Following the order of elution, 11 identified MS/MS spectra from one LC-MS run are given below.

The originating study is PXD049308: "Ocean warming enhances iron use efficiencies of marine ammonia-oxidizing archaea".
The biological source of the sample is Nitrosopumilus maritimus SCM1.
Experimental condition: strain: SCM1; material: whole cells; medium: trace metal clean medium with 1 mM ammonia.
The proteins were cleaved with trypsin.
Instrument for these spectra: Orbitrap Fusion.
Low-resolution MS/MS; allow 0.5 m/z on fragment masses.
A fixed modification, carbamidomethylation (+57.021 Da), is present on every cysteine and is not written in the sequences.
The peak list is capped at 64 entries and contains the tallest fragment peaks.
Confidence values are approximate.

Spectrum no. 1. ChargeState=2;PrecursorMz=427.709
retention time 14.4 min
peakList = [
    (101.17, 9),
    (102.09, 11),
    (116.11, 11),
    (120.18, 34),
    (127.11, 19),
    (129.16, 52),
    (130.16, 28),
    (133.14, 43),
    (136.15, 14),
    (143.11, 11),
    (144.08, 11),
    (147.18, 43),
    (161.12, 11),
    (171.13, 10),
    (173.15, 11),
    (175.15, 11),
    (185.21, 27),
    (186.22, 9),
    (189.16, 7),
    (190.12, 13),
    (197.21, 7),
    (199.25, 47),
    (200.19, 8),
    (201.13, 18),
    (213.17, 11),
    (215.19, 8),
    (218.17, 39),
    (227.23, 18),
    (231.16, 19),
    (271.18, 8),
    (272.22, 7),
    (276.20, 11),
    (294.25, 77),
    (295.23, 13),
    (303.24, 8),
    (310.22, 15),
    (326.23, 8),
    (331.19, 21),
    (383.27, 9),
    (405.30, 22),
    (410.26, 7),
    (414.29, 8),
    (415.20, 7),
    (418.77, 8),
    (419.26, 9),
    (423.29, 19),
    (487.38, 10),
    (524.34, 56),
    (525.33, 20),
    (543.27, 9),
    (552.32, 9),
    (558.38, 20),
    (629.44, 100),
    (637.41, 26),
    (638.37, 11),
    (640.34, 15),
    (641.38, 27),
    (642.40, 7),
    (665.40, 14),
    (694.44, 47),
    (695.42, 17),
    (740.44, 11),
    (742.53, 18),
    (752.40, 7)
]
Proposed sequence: CGLTEFK (0.99)
Peak labels: y(1) 147.18, y(2) 294.25, y(3) 423.29, y(4) 524.34, y(5) 637.41, y(6) 694.44, b(2) 218.17, b(3) 331.19, y(1)-H2O 129.16, y(2)-H2O 276.20, y(3)-H2O 405.30, b(4)-H2O 414.29, b(5)-H2O 543.27, a(1) 133.14, a(2) 190.12, a(3) 303.24, p-H2O++ 418.77, Imm-F 120.18, y(4) isotope 525.33, y(5) isotope 638.37, y(6) isotope 695.42

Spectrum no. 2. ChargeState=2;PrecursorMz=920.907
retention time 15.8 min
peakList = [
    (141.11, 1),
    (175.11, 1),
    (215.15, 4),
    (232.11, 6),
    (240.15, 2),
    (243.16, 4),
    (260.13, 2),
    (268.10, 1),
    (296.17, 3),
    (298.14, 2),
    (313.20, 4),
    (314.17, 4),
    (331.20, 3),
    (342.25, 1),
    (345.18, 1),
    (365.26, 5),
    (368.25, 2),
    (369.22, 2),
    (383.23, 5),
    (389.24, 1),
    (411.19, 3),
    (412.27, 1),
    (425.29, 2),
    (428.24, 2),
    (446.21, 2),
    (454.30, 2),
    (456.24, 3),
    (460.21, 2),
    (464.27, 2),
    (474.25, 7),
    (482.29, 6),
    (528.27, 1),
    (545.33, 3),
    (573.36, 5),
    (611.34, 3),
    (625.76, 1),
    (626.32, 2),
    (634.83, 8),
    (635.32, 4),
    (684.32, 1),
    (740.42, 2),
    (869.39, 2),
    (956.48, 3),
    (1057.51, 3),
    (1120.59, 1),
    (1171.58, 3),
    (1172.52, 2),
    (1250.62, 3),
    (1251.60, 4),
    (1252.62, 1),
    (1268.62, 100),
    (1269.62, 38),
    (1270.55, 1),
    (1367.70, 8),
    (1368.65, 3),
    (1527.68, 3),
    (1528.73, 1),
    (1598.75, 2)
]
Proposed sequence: ELACVPNTSEEGESYR (0.99)
Peak labels: y(3) 425.29, y(5) 611.34, y(6) 740.42, y(7) 869.39, y(8) 956.48, y(9) 1057.51, y(10) 1171.58, y(11) 1268.62, y(11)++ 634.83, y(12) 1367.70, y(13) 1527.68, b(2) 243.16, b(3) 314.17, b(4) 474.25, b(5) 573.36, y(11)-H2O 1250.62, y(11)-NH3 1251.60, b(3)-H2O 296.17, b(4)-H2O 456.24, a(2) 215.15, a(5) 545.33, y(10) isotope 1172.52, y(11)-NH3 isotope 1252.62, y(11) isotope 1269.62, y(12) isotope 1368.65, y(13) isotope 1528.73

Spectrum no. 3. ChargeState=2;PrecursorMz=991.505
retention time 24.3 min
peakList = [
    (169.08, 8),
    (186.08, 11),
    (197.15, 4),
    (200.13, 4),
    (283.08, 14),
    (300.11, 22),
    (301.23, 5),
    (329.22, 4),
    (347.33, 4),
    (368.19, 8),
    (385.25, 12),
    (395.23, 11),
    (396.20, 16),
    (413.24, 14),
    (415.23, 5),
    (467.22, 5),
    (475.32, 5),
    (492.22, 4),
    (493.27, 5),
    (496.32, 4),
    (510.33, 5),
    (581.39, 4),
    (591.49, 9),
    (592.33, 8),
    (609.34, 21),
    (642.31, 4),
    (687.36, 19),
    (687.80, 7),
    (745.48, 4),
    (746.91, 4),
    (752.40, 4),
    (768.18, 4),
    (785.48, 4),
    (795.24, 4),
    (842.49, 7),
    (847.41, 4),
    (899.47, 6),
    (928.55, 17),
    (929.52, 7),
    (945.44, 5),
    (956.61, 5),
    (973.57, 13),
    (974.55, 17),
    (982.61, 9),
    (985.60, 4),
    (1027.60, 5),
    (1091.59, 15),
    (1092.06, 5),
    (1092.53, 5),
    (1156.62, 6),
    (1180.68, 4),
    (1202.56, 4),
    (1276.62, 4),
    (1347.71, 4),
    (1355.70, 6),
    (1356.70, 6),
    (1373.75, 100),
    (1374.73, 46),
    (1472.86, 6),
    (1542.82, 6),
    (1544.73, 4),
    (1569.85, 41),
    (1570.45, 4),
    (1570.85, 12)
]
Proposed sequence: QGNLPVPGQYPENLQEAK (0.99)
Peak labels: y(3) 347.33, y(4) 475.32, y(8) 928.55, y(9) 1091.59, y(11) 1276.62, y(12) 1373.75, y(12)++ 687.36, y(13) 1472.86, y(14) 1569.85, y(14)++ 785.48, b(2) 186.08, b(3) 300.11, b(4) 413.24, b(5) 510.33, b(6) 609.34, y(2)-H2O 200.13, y(3)-H2O 329.22, y(10)-NH3 1202.56, y(12)-H2O 1355.70, y(12)-NH3 1356.70, b(2)-NH3 169.08, b(3)-NH3 283.08, b(4)-H2O 395.23, b(4)-NH3 396.20, b(5)-H2O 492.22, b(5)-NH3 493.27, b(6)-H2O 591.49, b(8)-H2O 745.48, a(4) 385.25, a(6) 581.39, p-H2O++ 982.61, y(8) isotope 929.52, y(12) isotope 1374.73

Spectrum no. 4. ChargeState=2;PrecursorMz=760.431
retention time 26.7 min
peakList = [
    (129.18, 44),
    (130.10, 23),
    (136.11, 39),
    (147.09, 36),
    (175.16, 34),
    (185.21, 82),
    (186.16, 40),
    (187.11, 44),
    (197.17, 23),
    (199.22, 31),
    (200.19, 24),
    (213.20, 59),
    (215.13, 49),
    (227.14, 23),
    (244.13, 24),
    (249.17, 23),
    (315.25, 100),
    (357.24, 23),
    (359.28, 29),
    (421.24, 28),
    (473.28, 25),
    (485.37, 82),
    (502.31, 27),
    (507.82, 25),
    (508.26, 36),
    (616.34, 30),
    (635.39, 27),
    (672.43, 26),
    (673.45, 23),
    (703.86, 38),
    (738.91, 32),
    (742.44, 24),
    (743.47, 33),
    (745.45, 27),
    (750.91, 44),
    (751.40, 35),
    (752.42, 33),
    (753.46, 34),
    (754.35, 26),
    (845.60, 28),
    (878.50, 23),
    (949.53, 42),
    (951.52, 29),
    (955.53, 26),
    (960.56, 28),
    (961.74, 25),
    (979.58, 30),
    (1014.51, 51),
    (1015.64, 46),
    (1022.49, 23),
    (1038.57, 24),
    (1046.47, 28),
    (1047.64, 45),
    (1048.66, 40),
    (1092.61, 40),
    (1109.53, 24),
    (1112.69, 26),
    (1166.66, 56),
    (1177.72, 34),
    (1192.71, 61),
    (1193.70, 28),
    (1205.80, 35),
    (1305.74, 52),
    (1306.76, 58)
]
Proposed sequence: ITLNEGDIVHIPAK (0.99)
Peak labels: y(1) 147.09, y(3) 315.25, y(9) 949.53, y(11) 1192.71, y(12) 1305.74, y(13)++ 703.86, b(2) 215.13, b(7) 743.47, b(9) 955.53, b(10) 1092.61, b(11) 1205.80, y(1)-H2O 129.18, b(2)-H2O 197.17, a(2) 187.11, p-H2O++ 751.40, y(11) isotope 1193.70

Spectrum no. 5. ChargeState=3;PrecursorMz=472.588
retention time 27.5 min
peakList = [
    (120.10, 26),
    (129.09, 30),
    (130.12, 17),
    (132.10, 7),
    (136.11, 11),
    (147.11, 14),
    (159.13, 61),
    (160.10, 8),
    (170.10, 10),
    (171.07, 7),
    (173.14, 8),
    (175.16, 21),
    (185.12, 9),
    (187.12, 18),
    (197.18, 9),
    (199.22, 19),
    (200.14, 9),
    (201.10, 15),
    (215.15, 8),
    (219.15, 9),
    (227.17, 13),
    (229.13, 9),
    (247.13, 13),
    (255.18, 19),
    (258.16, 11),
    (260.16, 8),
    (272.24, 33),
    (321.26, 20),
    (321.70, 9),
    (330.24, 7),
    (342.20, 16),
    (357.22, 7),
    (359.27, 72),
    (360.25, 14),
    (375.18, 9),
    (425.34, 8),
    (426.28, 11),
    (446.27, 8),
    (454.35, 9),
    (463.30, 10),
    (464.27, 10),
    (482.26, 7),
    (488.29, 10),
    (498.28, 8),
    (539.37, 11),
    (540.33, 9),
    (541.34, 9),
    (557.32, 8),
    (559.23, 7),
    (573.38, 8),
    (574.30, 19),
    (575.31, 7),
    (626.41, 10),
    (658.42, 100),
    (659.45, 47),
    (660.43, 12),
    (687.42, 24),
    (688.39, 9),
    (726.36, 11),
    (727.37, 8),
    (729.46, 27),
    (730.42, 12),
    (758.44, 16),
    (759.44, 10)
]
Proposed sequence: AKDMQLAWISPR (0.99)
Peak labels: y(1) 175.16, y(2) 272.24, y(3) 359.27, y(5) 658.42, y(6) 729.46, b(4) 446.27, b(5) 574.30, b(6) 687.42, b(7) 758.44, y(2)-NH3 255.18, y(3)-NH3 342.20, y(4)-H2O 454.35, b(5)-NH3 557.32, Imm-W 159.13, y(3) isotope 360.25, b(5) isotope 575.31, y(5) isotope 659.45, b(6) isotope 688.39, y(6) isotope 730.42, b(7) isotope 759.44

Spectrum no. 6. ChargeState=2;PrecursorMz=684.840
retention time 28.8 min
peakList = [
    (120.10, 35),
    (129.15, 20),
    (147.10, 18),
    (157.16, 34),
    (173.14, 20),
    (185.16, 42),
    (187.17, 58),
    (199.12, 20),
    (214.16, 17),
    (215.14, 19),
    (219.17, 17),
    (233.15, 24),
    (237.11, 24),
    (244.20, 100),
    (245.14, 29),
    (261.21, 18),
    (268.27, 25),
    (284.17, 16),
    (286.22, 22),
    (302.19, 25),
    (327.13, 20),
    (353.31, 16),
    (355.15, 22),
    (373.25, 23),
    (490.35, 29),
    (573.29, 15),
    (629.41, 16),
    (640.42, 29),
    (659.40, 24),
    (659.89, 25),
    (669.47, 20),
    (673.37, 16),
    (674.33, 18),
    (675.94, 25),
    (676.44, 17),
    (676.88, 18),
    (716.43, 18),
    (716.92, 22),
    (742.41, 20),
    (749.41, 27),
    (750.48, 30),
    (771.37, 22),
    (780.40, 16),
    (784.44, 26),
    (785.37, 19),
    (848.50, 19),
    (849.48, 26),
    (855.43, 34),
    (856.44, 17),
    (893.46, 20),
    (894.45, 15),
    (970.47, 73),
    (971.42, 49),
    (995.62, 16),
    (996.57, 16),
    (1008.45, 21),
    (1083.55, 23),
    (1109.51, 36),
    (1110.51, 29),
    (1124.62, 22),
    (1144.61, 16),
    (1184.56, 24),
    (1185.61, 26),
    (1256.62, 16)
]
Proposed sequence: LATIDAFYDDPK (0.99)
Peak labels: y(1) 147.10, y(2) 244.20, y(6) 784.44, y(7) 855.43, y(8) 970.47, y(9) 1083.55, y(10) 1184.56, b(2) 185.16, b(3) 286.22, y(1)-H2O 129.15, b(3)-H2O 268.27, a(2) 157.16, p-H2O++ 675.94, Imm-F 120.10, y(7) isotope 856.44, y(8) isotope 971.42

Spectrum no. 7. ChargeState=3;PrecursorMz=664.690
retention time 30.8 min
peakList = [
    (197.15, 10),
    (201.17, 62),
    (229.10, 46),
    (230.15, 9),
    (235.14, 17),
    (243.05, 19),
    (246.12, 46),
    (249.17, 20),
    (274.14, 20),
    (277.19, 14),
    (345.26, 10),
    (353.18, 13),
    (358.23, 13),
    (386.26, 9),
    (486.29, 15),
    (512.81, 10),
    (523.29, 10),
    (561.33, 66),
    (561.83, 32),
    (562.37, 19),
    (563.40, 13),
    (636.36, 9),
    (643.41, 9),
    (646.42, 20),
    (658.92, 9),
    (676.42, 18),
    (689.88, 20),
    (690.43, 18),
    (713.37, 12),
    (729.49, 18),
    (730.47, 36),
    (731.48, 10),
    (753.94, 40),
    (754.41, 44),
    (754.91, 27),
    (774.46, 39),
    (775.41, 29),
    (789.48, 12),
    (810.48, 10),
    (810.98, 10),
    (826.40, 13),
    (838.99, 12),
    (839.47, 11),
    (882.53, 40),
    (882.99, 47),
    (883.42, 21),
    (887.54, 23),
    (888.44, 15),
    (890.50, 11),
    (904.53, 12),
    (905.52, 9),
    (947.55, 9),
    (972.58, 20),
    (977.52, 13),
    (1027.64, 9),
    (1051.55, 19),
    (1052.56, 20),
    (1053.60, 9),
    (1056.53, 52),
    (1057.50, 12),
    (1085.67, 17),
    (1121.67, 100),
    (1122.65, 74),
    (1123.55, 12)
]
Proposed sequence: VESGLGASGIPHIGSLGDAVR (0.99)
Peak labels: y(2) 274.14, y(3) 345.26, y(8) 774.46, y(9) 887.54, y(10)++ 512.81, y(11) 1121.67, y(11)++ 561.33, y(13)++ 646.42, y(14)++ 689.88, y(16)++ 753.94, y(17)++ 810.48, y(18)++ 838.99, y(19)++ 882.53, b(2) 229.10, b(5) 486.29, b(16)-H2O++ 729.49, a(2) 201.17, p-H2O+++ 658.92, y(9) isotope 888.44, y(11) isotope 1122.65

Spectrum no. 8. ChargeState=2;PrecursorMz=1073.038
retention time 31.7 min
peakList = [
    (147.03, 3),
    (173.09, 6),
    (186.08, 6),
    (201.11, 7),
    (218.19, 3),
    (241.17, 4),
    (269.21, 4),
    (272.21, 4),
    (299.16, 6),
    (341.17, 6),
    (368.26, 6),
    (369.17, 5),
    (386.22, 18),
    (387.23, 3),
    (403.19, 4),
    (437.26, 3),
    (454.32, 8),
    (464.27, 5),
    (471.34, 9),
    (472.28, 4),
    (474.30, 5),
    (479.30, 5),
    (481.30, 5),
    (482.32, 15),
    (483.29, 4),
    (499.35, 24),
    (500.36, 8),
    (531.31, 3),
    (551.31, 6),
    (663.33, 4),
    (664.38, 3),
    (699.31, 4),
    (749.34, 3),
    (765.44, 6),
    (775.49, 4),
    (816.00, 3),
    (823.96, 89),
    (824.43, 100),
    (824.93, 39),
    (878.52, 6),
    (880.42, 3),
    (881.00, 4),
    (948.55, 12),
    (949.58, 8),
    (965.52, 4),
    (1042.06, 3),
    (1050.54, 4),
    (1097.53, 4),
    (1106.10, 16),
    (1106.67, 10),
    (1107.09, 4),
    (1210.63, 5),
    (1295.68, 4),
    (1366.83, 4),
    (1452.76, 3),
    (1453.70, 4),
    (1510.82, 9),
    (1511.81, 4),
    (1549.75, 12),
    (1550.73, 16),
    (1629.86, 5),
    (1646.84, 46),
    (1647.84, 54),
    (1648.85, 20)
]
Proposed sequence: SIANLPPNECTPSTLANFAK (0.99)
Peak labels: y(1) 147.03, y(2) 218.19, y(4) 479.30, y(6) 663.33, y(9) 948.55, y(13) 1452.76, y(14) 1549.75, y(14)++ 775.49, y(15) 1646.84, y(15)++ 823.96, y(16)++ 880.42, b(3) 272.21, b(4) 386.22, b(5) 499.35, y(15)-NH3 1629.86, b(4)-H2O 368.26, b(5)-H2O 481.30, b(5)-NH3 482.32, a(2) 173.09, a(5) 471.34, b(4) isotope 387.23, b(5)-NH3 isotope 483.29, b(5) isotope 500.36, y(9) isotope 949.58, y(15) isotope 1647.84

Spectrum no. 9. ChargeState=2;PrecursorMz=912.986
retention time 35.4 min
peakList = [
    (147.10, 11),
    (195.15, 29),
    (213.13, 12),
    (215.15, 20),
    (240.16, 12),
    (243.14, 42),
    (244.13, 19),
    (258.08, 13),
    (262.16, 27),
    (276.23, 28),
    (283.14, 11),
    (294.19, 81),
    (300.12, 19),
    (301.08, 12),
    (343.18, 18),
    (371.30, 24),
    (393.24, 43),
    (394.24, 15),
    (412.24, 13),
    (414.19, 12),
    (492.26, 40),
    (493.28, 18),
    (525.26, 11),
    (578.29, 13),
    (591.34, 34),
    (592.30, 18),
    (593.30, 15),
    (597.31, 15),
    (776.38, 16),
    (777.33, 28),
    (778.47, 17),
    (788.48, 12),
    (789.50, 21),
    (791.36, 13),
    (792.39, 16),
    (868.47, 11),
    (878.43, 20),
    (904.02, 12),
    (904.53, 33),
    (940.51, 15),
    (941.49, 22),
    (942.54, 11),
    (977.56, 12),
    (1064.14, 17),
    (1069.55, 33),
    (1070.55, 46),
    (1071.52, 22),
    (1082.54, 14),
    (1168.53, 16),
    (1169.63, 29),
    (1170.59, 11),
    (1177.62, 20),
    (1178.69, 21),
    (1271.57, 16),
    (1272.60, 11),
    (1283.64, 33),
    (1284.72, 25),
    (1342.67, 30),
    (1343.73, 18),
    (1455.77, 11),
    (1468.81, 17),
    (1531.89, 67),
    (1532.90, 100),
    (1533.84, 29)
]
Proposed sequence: HGVPSAVSLVSPYLENR (0.90)
Peak labels: y(6) 791.36, y(7) 878.43, y(8) 977.56, y(10) 1177.62, y(14) 1531.89, b(2) 195.15, b(3) 294.19, b(3)-H2O 276.23, p-H2O++ 904.02

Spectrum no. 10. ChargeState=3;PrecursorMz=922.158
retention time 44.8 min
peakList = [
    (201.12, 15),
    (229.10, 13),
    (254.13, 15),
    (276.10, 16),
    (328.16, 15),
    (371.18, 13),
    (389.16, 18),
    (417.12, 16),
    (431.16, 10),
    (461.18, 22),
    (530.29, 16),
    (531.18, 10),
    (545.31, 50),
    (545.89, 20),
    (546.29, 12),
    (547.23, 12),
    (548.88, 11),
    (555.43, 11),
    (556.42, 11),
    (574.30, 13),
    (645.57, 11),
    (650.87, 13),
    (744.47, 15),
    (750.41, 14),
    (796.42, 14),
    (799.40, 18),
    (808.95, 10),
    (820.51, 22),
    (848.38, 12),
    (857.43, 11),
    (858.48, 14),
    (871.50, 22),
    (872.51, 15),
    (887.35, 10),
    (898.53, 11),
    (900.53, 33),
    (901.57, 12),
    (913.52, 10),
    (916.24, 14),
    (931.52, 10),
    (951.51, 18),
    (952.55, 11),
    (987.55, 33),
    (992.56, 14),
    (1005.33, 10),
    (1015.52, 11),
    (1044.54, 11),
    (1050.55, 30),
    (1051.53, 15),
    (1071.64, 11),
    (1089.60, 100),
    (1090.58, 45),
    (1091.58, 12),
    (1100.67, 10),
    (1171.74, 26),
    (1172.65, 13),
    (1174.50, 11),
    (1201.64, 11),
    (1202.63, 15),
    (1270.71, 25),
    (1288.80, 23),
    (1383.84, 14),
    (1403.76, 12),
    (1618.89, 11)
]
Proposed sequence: SSTIVTETTLLPGVYLPPVDTSTGTSK (0.90)
Peak labels: y(8) 796.42, y(10) 992.56, y(11) 1089.60, y(11)++ 545.31, y(12) 1202.63, y(16) 1618.89, b(3) 276.10, b(4) 389.16, b(13)++ 650.87, b(17)++ 887.35, b(4)-H2O 371.18, p-H2O+++ 916.24, y(11) isotope 1090.58

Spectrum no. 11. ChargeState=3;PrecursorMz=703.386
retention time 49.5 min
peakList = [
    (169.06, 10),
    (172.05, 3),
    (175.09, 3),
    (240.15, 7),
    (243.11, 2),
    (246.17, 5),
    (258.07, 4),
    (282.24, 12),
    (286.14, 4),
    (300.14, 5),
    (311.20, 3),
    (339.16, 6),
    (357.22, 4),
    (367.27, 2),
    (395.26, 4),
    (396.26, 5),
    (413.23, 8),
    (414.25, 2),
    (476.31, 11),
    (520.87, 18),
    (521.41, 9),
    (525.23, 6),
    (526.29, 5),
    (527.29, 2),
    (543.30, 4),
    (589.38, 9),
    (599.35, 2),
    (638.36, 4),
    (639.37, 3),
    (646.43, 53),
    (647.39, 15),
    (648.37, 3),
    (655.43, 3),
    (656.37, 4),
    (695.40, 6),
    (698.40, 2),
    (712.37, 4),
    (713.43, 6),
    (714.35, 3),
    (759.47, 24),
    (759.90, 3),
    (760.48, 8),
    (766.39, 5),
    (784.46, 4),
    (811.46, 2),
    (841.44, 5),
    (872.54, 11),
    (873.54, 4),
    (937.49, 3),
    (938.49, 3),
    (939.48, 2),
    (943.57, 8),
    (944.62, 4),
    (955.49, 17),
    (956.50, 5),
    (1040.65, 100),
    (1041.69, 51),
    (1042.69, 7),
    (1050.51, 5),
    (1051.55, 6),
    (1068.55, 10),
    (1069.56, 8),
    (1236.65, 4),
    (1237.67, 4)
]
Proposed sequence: EQVGELGAGNIPALLGLTEAR (0.99)
Peak labels: y(1) 175.09, y(2) 246.17, y(4) 476.31, y(5) 589.38, y(6) 646.43, y(7) 759.47, y(8) 872.54, y(9) 943.57, y(10) 1040.65, y(10)++ 520.87, y(14)++ 698.40, b(2) 258.07, b(5) 543.30, b(6) 656.37, b(7) 713.43, b(8) 784.46, b(9) 841.44, b(10) 955.49, b(11) 1068.55, b(13) 1236.65, b(2)-H2O 240.15, b(3)-H2O 339.16, b(4)-H2O 396.26, b(5)-H2O 525.23, b(6)-H2O 638.36, b(7)-H2O 695.40, b(8)-H2O 766.39, b(10)-H2O 937.49, b(11)-H2O 1050.51, b(11)-NH3 1051.55, y(6) isotope 647.39, b(7) isotope 714.35, y(8) isotope 873.54, y(9) isotope 944.62, b(10) isotope 956.50, y(10) isotope 1041.69, b(11) isotope 1069.56, b(13) isotope 1237.67